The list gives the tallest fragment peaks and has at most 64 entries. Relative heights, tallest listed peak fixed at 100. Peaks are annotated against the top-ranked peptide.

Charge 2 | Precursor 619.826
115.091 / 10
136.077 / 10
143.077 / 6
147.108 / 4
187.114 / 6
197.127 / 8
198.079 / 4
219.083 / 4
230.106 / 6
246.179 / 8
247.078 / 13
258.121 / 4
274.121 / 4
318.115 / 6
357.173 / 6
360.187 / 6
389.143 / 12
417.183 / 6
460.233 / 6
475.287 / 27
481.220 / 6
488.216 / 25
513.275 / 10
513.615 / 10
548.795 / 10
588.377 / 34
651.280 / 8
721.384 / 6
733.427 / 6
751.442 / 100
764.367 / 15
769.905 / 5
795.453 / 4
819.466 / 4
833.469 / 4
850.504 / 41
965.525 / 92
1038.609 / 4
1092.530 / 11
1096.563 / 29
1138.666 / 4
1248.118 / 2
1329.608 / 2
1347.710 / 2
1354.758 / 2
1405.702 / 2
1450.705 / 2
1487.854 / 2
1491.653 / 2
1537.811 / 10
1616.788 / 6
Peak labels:
- y2 +VK, 246.18
- y4 +TQ, 475.29
- y5 +L, 588.38
- y6 +Y, 751.44
- y7 +V, 850.50
- y8 +D, 965.53
- y9 +M, 1096.56
- y9^2, 548.80
- b3 +AAM, 274.12
- b4 +D, 389.14
- b5 +V, 488.22
- b6 +Y, 651.28
- b7 +L, 764.37
- b10 +TQV, 1092.53
- y6-18, 733.43
- y7-17, 833.47
- int(AMDV), 417.18
- immonium Y, 136.08
Possible sequences:
1. AAMDVYLTQVK, probability 99%
Mods: none; Formula: C55H91N13O17S; Matched intensity: 72%; Organism: Dicentrarchus labrax; Observed mass: 1237.637 Da

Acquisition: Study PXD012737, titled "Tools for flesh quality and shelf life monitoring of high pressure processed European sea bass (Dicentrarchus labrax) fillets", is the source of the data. The sample was sourced from Dicentrarchus labrax. The study tests how high pressure processing (600 MPa, 25 °C, 5 min) affects the quality and shelf life of European sea bass fillets stored at 2 °C, compared with unprocessed control fillets. Label-free SWATH-MS proteomics was run on pooled myofibrillar and sarcoplasmic protein extracts from control and processed fillets after short-term and long-term storage. Recorded for this sample: run type: pooled QC. The proteins were cleaved with trypsin. Acquired on TripleTOF 5600.